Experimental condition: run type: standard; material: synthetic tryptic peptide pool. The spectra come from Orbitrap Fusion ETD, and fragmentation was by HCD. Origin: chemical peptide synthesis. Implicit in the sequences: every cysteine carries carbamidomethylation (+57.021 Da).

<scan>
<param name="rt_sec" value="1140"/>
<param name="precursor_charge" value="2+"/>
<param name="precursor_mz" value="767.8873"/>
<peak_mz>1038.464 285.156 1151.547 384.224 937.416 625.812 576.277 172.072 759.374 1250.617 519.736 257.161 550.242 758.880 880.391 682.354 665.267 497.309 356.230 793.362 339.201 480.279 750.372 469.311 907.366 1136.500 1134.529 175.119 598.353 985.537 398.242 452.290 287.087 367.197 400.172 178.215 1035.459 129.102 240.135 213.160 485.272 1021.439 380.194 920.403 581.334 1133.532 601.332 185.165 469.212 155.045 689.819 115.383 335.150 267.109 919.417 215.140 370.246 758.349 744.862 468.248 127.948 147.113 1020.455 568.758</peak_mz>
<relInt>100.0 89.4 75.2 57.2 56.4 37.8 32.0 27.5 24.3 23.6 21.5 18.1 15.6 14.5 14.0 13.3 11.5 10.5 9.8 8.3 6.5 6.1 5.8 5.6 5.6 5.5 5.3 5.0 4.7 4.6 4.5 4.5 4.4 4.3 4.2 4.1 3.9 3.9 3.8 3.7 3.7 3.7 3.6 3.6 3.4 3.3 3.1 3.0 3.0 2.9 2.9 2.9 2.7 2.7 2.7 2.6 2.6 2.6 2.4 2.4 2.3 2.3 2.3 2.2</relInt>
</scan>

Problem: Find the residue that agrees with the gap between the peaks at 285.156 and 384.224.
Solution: Observed 99.068, residue mass 99.068, matched to valine (V).

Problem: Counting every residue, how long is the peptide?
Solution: Length: 14 residues.

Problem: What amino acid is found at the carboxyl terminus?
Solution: The residue is arginine (R).

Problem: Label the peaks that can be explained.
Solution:
175.12  y1+ +R
335.15  y2+ +C
550.24  y4+ +NT
665.27  y5+ +D
793.36  y6+ +K
880.39  y7+ +S
937.42  y8+ +G
469.21  y8++
1038.46  y9+ +T
519.74  y9++
1151.55  y10+ +I
576.28  y10++
1250.62  y11+ +V
625.81  y11++
682.35  y12++ +I
172.07  b2+ +GN
285.16  b3+ +I
384.22  b4+ +V
497.31  b5+ +I
598.35  b6+ +T
985.54  b10+
1020.46  y9-H2O+
1021.44  y9-NH3+
1133.53  y10-H2O+
1134.53  y10-NH3+
155.05  b2-NH3+
367.20  b4-NH3+
480.28  b5-NH3+
581.33  b6-NH3+
257.16  a3+
356.23  a4+
469.31  a5+
758.88  precursor-H2O++
759.37  precursor-NH3++
185.17  int IV-CO
213.16  int IV
215.14  int IT

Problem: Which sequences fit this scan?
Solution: GNIVITGSKDNTCR
Match probability: 99%
Alternative assignments: none

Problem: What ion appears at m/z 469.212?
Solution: m/z 469.212 = y8++; the last 8 residues (GSKDNTCR), charge 2+.

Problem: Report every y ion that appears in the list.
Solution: y1, y2, y4, y5, y6, y7, y8, y9, y10, y11 and y12.